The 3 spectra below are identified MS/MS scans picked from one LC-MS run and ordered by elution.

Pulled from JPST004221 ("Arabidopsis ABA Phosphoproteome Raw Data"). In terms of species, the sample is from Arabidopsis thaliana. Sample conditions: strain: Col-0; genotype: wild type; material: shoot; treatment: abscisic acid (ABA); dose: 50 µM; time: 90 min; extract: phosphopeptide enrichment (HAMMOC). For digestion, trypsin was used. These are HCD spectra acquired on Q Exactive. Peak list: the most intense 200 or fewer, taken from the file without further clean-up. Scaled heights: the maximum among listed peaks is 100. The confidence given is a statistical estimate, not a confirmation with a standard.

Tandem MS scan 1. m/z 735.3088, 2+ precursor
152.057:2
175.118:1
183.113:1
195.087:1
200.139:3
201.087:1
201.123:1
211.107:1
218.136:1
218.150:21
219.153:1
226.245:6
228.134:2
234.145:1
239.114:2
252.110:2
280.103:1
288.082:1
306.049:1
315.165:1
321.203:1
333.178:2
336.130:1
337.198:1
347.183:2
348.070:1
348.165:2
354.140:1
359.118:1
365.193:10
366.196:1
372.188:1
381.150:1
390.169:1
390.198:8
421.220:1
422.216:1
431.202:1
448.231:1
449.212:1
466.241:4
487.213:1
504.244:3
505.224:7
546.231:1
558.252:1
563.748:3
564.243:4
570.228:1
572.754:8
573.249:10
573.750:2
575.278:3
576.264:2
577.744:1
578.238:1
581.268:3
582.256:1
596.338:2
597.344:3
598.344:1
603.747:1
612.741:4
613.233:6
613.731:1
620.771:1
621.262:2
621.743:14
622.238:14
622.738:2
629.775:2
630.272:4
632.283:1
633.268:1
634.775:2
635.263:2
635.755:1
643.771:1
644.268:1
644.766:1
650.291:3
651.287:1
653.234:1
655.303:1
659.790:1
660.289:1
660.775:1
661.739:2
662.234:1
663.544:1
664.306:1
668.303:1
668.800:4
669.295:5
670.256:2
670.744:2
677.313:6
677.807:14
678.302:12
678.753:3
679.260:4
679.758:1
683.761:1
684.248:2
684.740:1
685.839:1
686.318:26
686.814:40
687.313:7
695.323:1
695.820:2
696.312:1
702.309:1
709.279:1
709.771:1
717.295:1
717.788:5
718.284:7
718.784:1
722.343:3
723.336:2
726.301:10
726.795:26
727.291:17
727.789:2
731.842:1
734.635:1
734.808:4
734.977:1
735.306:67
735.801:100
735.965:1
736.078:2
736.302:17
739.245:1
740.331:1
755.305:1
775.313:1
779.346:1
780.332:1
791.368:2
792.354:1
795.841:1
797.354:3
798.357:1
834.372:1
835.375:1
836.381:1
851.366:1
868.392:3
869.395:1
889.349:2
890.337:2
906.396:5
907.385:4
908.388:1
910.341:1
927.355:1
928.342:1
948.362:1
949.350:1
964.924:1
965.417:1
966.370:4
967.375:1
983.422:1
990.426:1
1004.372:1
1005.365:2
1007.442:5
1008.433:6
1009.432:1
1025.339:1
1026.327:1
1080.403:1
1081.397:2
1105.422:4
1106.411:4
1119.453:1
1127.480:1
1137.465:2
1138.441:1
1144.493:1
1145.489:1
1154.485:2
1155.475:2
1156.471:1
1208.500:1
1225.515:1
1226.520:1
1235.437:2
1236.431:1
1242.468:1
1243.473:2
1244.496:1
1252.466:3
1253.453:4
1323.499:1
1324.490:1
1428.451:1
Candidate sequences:
  LNHTDS(ph)FANGDAK: confident, 99%
Molecular formula: C58H89N18O25P
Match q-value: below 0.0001
Precursor neutral mass: 1468.603 Da
Peak annotations: 218.15 = y2, 333.18 = y3, 390.20 = y4, 504.24 = y5, 575.28 = y6, 722.34 = y7, 889.35 = y8, 1004.37 = y9, 1105.42 = y10, 1242.47 = y11, 621.74 = y11^2+, 228.13 = b2, 365.19 = b3, 466.24 = b4, 581.27 = b5, 966.37 = b8, 1252.47 = b11, 1323.50 = b12, 201.12 = y2-NH3, 315.17 = y3-H2O, 372.19 = y4-H2O, 487.21 = y5-NH3, 558.25 = y6-NH3, 791.37 = y8-H3PO4, 906.40 = y9-H3PO4, 1007.44 = y10-H3PO4, 1144.49 = y11-H3PO4, 572.75 = y11-H3PO4^2+, 612.74 = y11-H2O^2+, 613.23 = y11-NH3^2+, 629.78 = y12-H3PO4^2+, 670.26 = y12-NH3^2+, 211.11 = b2-NH3, 347.18 = b3-H2O, 348.17 = b3-NH3, 448.23 = b4-H2O, 449.21 = b4-NH3, 564.24 = b5-NH3, 650.29 = b6-H3PO4, 797.35 = b7-H3PO4, 868.39 = b8-H3PO4, 948.36 = b8-H2O, 949.35 = b8-NH3, 1154.49 = b11-H3PO4, 1235.44 = b11-NH3, 577.74 = b11-H3PO4^2+, 1225.52 = b12-H3PO4, 200.14 = a2, 337.20 = a3, 686.32 = precursor-H3PO4^2+, 726.30 = precursor-H2O^2+, 726.80 = precursor-NH3^2+, 735.31 = precursor^2+, 239.11 = int. HT, 252.11 = int. NH, 336.13 = int. HTD-H2O, 354.14 = int. HTD, 219.15 = y2 isotope, 366.20 = b3 isotope, 613.73 = y11-NH3^2+ isotope, 686.81 = precursor-H3PO4^2+ isotope, 687.31 = precursor-H3PO4^2+ 2nd isotope, 727.29 = precursor-NH3^2+ isotope, 727.79 = precursor-NH3^2+ 2nd isotope, 735.80 = precursor^2+ isotope, 736.30 = precursor^2+ 2nd isotope, 798.36 = b7-H3PO4 isotope, 869.40 = b8-H3PO4 isotope, 967.38 = b8 isotope, 1226.52 = b12-H3PO4 isotope, 1236.43 = b11-NH3 isotope

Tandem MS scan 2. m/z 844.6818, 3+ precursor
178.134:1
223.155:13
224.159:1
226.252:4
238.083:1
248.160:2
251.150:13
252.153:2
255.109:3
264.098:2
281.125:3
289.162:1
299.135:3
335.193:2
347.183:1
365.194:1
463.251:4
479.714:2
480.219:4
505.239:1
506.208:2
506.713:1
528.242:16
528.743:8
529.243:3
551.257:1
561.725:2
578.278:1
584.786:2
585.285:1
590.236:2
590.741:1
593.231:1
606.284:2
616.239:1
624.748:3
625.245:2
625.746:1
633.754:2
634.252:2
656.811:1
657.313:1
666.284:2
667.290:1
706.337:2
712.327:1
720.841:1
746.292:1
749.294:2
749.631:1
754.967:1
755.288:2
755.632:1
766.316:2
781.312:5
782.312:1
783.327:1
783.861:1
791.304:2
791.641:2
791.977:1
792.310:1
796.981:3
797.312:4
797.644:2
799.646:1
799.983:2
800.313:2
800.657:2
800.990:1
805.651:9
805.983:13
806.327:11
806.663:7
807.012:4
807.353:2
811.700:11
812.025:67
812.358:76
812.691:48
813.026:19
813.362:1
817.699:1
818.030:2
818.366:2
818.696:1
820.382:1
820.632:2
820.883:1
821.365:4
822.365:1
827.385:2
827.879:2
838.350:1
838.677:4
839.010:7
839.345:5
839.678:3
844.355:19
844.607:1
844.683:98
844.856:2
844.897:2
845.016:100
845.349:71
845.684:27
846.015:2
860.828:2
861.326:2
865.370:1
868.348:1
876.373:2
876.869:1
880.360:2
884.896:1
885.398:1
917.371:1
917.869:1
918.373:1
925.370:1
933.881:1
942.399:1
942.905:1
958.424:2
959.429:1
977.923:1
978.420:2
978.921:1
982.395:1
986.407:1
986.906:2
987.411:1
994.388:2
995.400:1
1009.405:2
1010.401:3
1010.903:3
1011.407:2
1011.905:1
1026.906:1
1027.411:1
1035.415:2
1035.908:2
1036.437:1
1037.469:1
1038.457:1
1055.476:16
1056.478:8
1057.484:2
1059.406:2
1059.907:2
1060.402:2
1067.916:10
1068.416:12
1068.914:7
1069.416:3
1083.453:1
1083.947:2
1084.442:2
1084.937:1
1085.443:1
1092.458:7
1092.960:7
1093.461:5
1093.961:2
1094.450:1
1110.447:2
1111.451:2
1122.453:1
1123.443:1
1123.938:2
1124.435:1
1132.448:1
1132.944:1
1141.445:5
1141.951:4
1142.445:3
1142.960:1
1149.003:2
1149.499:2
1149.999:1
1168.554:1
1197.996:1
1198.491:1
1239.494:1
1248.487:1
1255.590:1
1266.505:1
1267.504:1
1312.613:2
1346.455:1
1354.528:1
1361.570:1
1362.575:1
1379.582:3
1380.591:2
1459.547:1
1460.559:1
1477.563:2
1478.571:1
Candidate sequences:
  HINDADDSGS(ph)QGSLPHDQDQSTK: probable, 95%
Molecular formula: C97H151N32O46P
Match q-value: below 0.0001
Precursor neutral mass: 2531.024 Da
Peak annotations: 248.16 = y2, 335.19 = y3, 463.25 = y4, 578.28 = y5, 706.34 = y6, 821.37 = y7, 958.42 = y8, 479.71 = y8^2+, 1055.48 = y9, 528.24 = y9^2+, 1168.55 = y10, 584.79 = y10^2+, 1255.59 = y11, 1312.61 = y12, 656.81 = y12^2+, 720.84 = y13^2+, 876.37 = y16^2+, 933.88 = y17^2+, 1026.91 = y19^2+, 1141.45 = y21^2+, 1198.00 = y22^2+, 251.15 = b2, 365.19 = b3, 480.22 = b4, 551.26 = b5, 666.28 = b6, 781.31 = b7, 868.35 = b8, 925.37 = b9, 1477.56 = b14, 1037.47 = y9-H2O, 1038.46 = y9-NH3, 712.33 = y13-NH3^2+, 783.86 = y15-H3PO4^2+, 827.39 = y16-H3PO4^2+, 884.90 = y17-H3PO4^2+, 942.40 = y18-H3PO4^2+, 982.40 = y18-H2O^2+, 977.92 = y19-H3PO4^2+, 1092.46 = y21-H3PO4^2+, 1132.45 = y21-H2O^2+, 1149.00 = y22-H3PO4^2+, 347.18 = b3-H2O, 994.39 = b10-H3PO4, 1122.45 = b11-H3PO4, 561.73 = b11-H3PO4^2+, 590.24 = b12-H3PO4^2+, 1266.51 = b13-H3PO4, 1346.46 = b13-H2O, 633.75 = b13-H3PO4^2+, 1379.58 = b14-H3PO4, 1459.55 = b14-H2O, 986.41 = b19-H3PO4^2+, 223.16 = a2, 812.03 = precursor-H3PO4^3+, 838.68 = precursor-H2O^3+, 844.68 = precursor^3+, 593.23 = int. PHDQD, 224.16 = a2 isotope, 252.15 = b2 isotope, 528.74 = y9^2+ isotope, 529.24 = y9^2+ 2nd isotope, 585.29 = y10^2+ isotope, 590.74 = b12-H3PO4^2+ isotope, 634.25 = b13-H3PO4^2+ isotope, 657.31 = y12^2+ isotope, 667.29 = b6 isotope, 782.31 = b7 isotope, 812.36 = precursor-H3PO4^3+ isotope, 812.69 = precursor-H3PO4^3+ 2nd isotope, 813.03 = precursor-H3PO4^3+ 3rd isotope, 822.37 = y7 isotope, 839.01 = precursor-H2O^3+ isotope, 839.35 = precursor-H2O^3+ 2nd isotope, 839.68 = precursor-H2O^3+ 3rd isotope, 845.02 = precursor^3+ isotope, 845.35 = precursor^3+ 2nd isotope, 845.68 = precursor^3+ 3rd isotope, 876.87 = y16^2+ isotope, 885.40 = y17-H3PO4^2+ isotope, 942.91 = y18-H3PO4^2+ isotope, 959.43 = y8 isotope, 978.42 = y19-H3PO4^2+ isotope, 978.92 = y19-H3PO4^2+ 2nd isotope, 986.91 = b19-H3PO4^2+ isotope, 987.41 = b19-H3PO4^2+ 2nd isotope, 995.40 = b10-H3PO4 isotope, 1027.41 = y19^2+ isotope, 1056.48 = y9 isotope, 1057.48 = y9 2nd isotope, 1092.96 = y21-H3PO4^2+ isotope, 1093.46 = y21-H3PO4^2+ 2nd isotope, 1093.96 = y21-H3PO4^2+ 3rd isotope, 1132.94 = y21-H2O^2+ isotope, 1141.95 = y21^2+ isotope, 1142.45 = y21^2+ 2nd isotope, 1149.50 = y22-H3PO4^2+ isotope, 1150.00 = y22-H3PO4^2+ 2nd isotope, 1198.49 = y22^2+ isotope, 1267.50 = b13-H3PO4 isotope, 1380.59 = b14-H3PO4 isotope, 1460.56 = b14-H2O isotope, 1478.57 = b14 isotope

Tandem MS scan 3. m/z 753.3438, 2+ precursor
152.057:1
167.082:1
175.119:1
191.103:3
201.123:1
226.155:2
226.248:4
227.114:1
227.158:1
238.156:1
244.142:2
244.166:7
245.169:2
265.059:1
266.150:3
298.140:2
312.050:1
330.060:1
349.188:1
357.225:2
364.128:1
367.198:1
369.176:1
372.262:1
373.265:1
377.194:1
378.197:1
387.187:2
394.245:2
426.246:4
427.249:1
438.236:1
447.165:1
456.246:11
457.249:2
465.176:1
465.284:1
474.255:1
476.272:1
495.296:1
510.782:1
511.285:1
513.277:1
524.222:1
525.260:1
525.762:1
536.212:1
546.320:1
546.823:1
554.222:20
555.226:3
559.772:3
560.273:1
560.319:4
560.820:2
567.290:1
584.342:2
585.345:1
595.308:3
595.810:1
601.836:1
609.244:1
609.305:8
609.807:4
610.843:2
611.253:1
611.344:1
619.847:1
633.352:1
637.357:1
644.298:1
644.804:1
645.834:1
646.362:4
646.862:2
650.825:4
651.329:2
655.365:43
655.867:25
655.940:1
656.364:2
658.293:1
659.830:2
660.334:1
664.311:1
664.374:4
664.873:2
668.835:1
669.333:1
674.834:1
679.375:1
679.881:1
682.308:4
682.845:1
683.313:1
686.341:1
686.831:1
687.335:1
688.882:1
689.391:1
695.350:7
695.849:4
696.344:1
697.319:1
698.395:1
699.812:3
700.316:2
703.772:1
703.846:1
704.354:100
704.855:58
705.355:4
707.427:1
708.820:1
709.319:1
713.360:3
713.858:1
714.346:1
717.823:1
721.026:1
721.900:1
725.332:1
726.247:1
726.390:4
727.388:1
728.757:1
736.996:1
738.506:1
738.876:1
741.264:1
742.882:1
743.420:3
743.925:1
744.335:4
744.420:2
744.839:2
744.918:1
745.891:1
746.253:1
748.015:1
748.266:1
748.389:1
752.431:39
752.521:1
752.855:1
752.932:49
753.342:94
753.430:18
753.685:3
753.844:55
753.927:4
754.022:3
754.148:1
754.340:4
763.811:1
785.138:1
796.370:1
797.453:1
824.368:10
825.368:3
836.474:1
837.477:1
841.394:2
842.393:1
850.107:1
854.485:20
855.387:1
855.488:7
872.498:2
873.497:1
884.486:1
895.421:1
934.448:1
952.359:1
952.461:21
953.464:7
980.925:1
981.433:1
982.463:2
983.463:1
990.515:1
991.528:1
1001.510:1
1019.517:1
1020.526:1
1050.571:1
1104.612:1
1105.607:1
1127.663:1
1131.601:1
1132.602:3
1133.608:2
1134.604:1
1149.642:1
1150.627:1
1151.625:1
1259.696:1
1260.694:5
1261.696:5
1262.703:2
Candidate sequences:
  SRLS(ph)SAAAKPS(ph)VTA: confident, 98%
Molecular formula: C56H102N18O26P2
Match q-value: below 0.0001
Precursor neutral mass: 1504.673 Da
Peak annotations: 191.10 = y2, 554.22 = y5, 895.42 = y9, 982.46 = y10, 244.14 = b2, 357.23 = b3, 524.22 = b4, 611.25 = b5, 824.37 = b8, 952.46 = b9, 525.26 = b10^2+, 658.29 = b12^2+, 708.82 = b13^2+, 456.25 = y5-H3PO4, 536.21 = y5-H2O, 584.34 = y6-H3PO4, 664.31 = y6-H2O, 797.45 = y9-H3PO4, 884.49 = y10-H3PO4, 227.11 = b2-NH3, 426.25 = b4-H3PO4, 513.28 = b5-H3PO4, 726.39 = b8-H3PO4, 854.49 = b9-H3PO4, 934.45 = b9-H2O, 476.27 = b10-H3PO4^2+, 559.77 = b11-H3PO4^2+, 609.31 = b12-H3PO4^2+, 659.83 = b13-H3PO4^2+, 699.81 = b13-H2O^2+, 796.37 = a8, 704.35 = precursor-H3PO4^2+, 744.34 = precursor-H2O^2+, 753.34 = precursor^2+, 201.12 = int. VT, 226.16 = int. KP, 265.06 = int. PS(ph), 364.13 = int. PS(ph)V, 465.18 = int. PS(ph)VT, 227.16 = int. KP isotope, 427.25 = b4-H3PO4 isotope, 457.25 = y5-H3PO4 isotope, 525.76 = b10^2+ isotope, 555.23 = y5 isotope, 560.27 = b11-H3PO4^2+ isotope, 585.35 = y6-H3PO4 isotope, 609.81 = b12-H3PO4^2+ isotope, 660.33 = b13-H3PO4^2+ isotope, 700.32 = b13-H2O^2+ isotope, 704.86 = precursor-H3PO4^2+ isotope, 705.36 = precursor-H3PO4^2+ 2nd isotope, 709.32 = b13^2+ isotope, 727.39 = b8-H3PO4 isotope, 744.84 = precursor-H2O^2+ isotope, 753.84 = precursor^2+ isotope, 825.37 = b8 isotope, 855.49 = b9-H3PO4 isotope, 953.46 = b9 isotope, 983.46 = y10 isotope
Likely also present: YGRPLLGC(cam)TIKPK, charge 2, m/z 751.93; its peaks: 244.17 = y2, 372.26 = y3, 377.19 = b3, 1131.60 = b10, 1259.70 = b11